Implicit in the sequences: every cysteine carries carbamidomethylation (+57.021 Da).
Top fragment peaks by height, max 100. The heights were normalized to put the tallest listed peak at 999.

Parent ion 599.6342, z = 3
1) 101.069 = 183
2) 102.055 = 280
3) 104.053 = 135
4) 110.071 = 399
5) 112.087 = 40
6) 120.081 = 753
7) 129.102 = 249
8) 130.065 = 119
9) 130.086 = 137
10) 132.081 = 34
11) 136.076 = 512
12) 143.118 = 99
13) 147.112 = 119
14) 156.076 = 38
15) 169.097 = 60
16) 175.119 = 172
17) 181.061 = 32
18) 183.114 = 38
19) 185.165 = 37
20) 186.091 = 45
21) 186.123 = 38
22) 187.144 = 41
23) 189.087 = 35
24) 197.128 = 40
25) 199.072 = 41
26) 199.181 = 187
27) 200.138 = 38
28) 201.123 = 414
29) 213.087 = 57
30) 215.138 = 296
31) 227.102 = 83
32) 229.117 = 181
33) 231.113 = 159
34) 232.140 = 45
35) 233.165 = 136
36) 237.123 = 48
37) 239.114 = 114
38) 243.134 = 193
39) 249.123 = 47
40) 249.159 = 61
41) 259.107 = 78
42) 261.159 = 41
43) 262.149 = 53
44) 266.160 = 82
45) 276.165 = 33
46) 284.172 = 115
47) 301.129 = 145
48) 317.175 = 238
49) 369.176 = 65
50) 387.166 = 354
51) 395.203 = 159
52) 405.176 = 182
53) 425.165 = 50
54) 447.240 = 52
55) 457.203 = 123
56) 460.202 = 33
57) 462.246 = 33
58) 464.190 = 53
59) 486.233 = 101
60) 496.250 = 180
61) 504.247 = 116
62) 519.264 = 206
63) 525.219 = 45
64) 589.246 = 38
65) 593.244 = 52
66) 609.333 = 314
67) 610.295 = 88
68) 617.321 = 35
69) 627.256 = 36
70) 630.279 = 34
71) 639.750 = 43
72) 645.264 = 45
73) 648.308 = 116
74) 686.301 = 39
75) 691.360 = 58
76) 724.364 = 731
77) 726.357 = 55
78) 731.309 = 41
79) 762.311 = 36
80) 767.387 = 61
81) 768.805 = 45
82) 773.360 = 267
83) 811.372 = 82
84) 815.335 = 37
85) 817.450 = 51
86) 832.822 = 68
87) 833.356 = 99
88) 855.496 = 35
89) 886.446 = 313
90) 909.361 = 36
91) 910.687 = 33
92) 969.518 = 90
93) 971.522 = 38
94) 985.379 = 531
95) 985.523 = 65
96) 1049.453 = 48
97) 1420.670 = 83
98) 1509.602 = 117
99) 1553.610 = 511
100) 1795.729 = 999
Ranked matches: {"EFQVIQDNVDLTYGR": "99%"}
Modifications: none | Bond coverage: 9 of 14 | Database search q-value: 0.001 | From protein: Dynein heavy chain at 16F (Dhc16F, Q9VWZ3) | Species: Drosophila melanogaster | Order not fixed by the main ion series: E1-Q3, Q6-V9
Matched peaks:
120.081	imm. F
724.364	y6
136.076	imm. Y
387.166	b3-H2O
609.333	y5
102.055	a1
405.176	b3
496.250	y4
175.119	y1
395.203	y3
457.203	internal-QDNV
504.247	b4
486.233	b4-H2O
259.107	b2-H2O
249.123	a2
232.140	y2
112.087	imm. R-NH3
617.321	b5

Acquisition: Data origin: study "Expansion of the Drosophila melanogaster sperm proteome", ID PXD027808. The sample was prepared from Drosophila melanogaster. Sample conditions: strain: w1118; material: sperm from seminal vesicles; time: 7 days old; medium: cornmeal medium. Proteolysis was carried out with trypsin. Acquisition was done on Q Exactive.